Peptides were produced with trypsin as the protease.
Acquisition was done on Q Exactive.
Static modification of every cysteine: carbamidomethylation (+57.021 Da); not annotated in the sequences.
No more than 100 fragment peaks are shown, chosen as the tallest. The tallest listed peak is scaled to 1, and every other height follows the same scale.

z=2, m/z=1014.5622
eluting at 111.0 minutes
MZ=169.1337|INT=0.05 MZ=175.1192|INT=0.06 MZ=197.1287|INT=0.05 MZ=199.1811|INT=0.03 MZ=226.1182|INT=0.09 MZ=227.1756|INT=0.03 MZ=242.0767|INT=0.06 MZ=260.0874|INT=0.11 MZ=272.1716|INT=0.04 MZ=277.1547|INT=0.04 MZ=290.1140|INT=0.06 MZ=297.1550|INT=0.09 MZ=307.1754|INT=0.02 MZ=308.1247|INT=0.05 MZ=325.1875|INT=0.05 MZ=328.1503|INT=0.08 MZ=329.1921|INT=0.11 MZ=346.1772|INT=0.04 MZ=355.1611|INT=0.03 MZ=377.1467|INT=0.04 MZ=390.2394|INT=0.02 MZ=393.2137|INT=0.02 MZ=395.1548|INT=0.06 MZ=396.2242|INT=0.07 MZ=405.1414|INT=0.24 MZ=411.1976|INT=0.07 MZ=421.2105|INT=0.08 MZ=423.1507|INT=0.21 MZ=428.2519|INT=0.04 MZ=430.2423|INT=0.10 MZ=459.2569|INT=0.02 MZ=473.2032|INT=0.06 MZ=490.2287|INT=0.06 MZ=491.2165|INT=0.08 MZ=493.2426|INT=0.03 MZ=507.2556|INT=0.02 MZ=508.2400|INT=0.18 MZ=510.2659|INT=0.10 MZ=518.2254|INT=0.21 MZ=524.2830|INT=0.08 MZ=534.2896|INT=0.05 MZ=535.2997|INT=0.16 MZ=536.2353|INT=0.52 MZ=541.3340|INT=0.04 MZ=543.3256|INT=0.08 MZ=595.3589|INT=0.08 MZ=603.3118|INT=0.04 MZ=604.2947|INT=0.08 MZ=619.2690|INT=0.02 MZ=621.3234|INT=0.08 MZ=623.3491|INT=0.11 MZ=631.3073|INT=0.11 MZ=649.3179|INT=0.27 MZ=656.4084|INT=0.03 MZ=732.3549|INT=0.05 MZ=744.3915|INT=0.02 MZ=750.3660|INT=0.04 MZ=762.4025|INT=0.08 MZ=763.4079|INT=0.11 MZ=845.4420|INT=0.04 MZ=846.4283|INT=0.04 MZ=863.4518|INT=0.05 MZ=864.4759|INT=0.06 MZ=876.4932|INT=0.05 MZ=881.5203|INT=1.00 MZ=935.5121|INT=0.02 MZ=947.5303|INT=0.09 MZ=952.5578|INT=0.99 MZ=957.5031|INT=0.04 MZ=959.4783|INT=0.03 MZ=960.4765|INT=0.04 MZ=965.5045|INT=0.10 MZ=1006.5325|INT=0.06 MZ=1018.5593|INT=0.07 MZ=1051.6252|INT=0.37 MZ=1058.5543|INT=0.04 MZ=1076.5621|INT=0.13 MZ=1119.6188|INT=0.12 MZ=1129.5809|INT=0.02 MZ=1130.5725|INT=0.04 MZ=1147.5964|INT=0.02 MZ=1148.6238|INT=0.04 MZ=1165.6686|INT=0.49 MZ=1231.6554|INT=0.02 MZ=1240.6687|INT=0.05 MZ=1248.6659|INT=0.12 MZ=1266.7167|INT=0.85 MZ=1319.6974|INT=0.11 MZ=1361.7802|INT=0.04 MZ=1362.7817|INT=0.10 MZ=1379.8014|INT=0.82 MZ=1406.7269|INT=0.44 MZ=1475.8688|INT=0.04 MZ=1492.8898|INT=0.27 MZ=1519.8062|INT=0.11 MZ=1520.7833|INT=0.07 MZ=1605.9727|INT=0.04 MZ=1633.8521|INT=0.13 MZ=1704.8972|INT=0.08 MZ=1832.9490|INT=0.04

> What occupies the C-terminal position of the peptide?
That is arginine (R).

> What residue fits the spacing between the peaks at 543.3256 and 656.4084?
The two peaks differ by 113.0828; this matches leucine or isoleucine (L/I), residue mass 113.0841.

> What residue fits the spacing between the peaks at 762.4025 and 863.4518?
With a residue mass of 101.0477, threonine (T) matches the gap of 101.0493.

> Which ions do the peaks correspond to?
175.1192 y1 +R, 272.1716 y2 +P, 329.1921 y3 +G, 430.2423 y4 +T, 543.3256 y5 +L, 656.4084 y6 +L, 881.5203 y8 +PQ, 952.5578 y9 +A, 1051.6252 y10 +V, 1165.6686 y11 +N, 1266.7167 y12 +T, 1379.8014 y13 +L, 1492.8898 y14 +I, 1605.9727 y15 +L, 260.0874 b3 +DGS, 423.1507 b4 +Y, 536.2353 b5 +L, 649.3179 b6 +I, 762.4025 b7 +L, 863.4518 b8 +T, 1076.5621 b10 +NV, 1147.5964 b11 +A, 1361.7802 y13-H2O, 1362.7817 y13-NH3, 1475.8688 y14-NH3, 242.0767 b3-H2O, 405.1414 b4-H2O, 518.2254 b5-H2O, 631.3073 b6-H2O, 744.3915 b7-H2O, 845.4420 b8-H2O, 959.4783 b9-H2O, 1058.5543 b10-H2O, 1129.5809 b11-H2O, 1130.5725 b11-NH3, 395.1548 a4, 508.2400 a5, 621.3234 a6, 199.1811 internal-LI-CO, 226.1182 internal-PQ, 227.1756 internal-LI, 277.1547 internal-YL, 290.1140 internal-GSY-H2O, 297.1550 internal-APQ, 308.1247 internal-GSY, 390.2394 internal-YLI, 396.2242 internal-VAPQ, 421.2105 internal-GSYL, 428.2519 internal-LTNV

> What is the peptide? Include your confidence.
DGSYLILTNVAPQLLTGPR 0.99

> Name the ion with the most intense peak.
m/z 881.5203 corresponds to y8, i.e. the last 8 residues (PQLLTGPR), charge 1+.

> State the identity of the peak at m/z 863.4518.
What appears at m/z 863.4518 is b8, namely the first 8 residues (DGSYLILT), charge 1+.